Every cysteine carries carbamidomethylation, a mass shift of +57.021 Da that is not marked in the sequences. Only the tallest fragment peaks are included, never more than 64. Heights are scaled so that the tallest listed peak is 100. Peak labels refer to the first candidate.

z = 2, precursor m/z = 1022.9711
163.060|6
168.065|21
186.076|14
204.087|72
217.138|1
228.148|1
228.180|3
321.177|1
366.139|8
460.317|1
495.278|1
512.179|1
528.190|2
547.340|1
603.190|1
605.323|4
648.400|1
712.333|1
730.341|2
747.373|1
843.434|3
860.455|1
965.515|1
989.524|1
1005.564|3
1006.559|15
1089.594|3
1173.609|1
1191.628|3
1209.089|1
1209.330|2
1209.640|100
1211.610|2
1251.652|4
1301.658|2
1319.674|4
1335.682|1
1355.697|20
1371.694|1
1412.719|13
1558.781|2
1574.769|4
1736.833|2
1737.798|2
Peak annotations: 460.317 y4, 547.340 y5 +S, 648.400 y6 +T, 747.373 b7, 860.455 b8 +L, 730.341 b7-NH3, 843.434 b8-NH3, 217.138 a2, 168.065 HexNAc-2H2O, 186.076 HexNAc-H2O, 204.087 HexNAc, 366.139 HexHexNAc, 528.190 Hex2HexNAc, 605.323 Y1++, 1006.559 Y0, 1209.640 Y1, 1355.697 Y1+Fuc, 1412.719 Y2, 1558.781 Y2+Fuc, 1574.769 Y3, 1736.833 Y4
Best match: MLN[+1038.3751]TSSLLK
Confidence in the match: 0.90
Alternative assignments: none
Modified residues: an N-glycan of composition HexNAc2Hex3Fuc1 on N3 | Chemical formula: C83H145N13O43S | Monoisotopic mass: 2043.9280 Da | Matched intensity: 86% | From protein: Clusterin (CLU, Q29482) | Location: 352-360 | Taxon: Equus caballus | Measured neutral mass: 2043.928 Da | Residues the ladder does not order: M1-N3, S6-L7

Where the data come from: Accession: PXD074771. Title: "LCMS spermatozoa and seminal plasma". The specimen is from Equus caballus. The sample: material: seminal plasma. The peptides come from proteins digested with trypsin. Fragmentation: HCD; instrument: Q Exactive HF.